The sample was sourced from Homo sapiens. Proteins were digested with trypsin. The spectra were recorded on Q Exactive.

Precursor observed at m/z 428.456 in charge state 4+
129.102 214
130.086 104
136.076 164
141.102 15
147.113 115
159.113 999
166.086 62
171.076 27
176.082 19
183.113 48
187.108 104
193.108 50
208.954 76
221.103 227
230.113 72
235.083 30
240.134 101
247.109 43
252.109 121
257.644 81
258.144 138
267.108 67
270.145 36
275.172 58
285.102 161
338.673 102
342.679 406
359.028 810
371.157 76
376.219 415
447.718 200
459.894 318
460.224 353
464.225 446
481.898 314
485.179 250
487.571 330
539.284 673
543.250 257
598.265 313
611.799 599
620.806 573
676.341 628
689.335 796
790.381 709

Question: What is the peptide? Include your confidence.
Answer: SVM[Oxidation]HEALHNHYTQK
Chance of being right: 98%

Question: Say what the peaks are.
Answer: 129.102 y1-H2O; 130.086 y1-NH3; 136.076 Y immonium; 147.113 y1; 159.113 a2; 187.108 b2; 230.113 int(TQ); 247.109 int(VM[Oxidation]); 252.109 int(HN); 258.144 y2-NH3; 267.108 int(HE); 270.145 y4(2+); 275.172 y2; 285.102 int(M[Oxidation]H); 338.673 y5(2+); 376.219 y3; 459.894 y11(3+); 460.224 y11(3+)+i; 464.225 y7(2+); 485.179 int(M[Oxidation]HEA); 539.284 y4; 611.799 y10-H2O(2+); 620.806 y10(2+); 676.341 y5; 689.335 y11(2+); 790.381 y6

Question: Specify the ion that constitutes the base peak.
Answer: The peak at m/z 159.113 comes from a2, that is, the first 2 residues (SV), charge 1+, minus CO.

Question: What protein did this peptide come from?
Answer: Immunoglobulin gamma-1 heavy chain (P0DOX5), residues 428 to 441; the same sequence is also encoded elsewhere (other genes: 3).